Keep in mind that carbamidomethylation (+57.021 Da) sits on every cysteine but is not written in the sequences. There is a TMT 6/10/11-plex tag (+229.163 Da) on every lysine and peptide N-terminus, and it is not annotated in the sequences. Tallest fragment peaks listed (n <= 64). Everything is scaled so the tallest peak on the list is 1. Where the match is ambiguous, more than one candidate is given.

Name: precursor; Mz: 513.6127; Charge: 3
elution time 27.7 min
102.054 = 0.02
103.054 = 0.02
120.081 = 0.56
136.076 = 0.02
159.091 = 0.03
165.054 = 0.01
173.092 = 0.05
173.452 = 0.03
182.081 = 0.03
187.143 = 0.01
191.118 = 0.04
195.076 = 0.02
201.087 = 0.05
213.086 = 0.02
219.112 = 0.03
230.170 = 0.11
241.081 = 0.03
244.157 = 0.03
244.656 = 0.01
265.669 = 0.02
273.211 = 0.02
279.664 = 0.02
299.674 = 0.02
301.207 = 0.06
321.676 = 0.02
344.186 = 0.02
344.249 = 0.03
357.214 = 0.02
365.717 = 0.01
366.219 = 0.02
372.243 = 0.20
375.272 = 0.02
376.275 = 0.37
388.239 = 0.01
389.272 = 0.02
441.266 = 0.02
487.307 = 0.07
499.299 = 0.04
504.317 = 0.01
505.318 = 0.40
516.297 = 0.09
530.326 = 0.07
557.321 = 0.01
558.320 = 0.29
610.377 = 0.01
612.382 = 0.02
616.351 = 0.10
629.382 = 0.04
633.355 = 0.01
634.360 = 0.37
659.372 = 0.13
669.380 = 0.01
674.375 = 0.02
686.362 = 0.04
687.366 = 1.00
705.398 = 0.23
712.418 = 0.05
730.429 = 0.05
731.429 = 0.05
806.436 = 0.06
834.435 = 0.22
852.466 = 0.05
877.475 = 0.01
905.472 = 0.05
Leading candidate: AAWEFAEEK
Confidence in the match: 0.99
Runners-up: -
Mods: only the fixed ones; Precursor mass error: -1.3 ppm; Share of listed intensity explained: 84%; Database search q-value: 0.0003
Assignments: imm E = 102.054; imm F = 120.081; imm W = 159.091; int(AE-CO) = 173.092; int(FA-CO) = 191.118; int(AE) = 201.087; int(FA) = 219.112; intact tag = 230.170; y2-H2O++ = 244.157; a1 = 273.211; b1 = 301.207; a2 = 344.249; b2 = 372.243; y1 = 376.275; y2-H2O = 487.307; y2 = 505.318; a3 = 530.326; b3 = 558.320; y3-H2O = 616.351; y3 = 634.360; a4 = 659.372; b4 = 687.366; y4 = 705.398; a5 = 806.436; b5 = 834.435; y5 = 852.466; a6 = 877.475; b6 = 905.472

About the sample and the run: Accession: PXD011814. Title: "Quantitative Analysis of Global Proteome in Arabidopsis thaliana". The sample was obtained from Arabidopsis thaliana. Conditions of this sample: material: seedling. Cleavage enzyme: trypsin. Spectra were acquired by HCD fragmentation; the instrument was Q Exactive.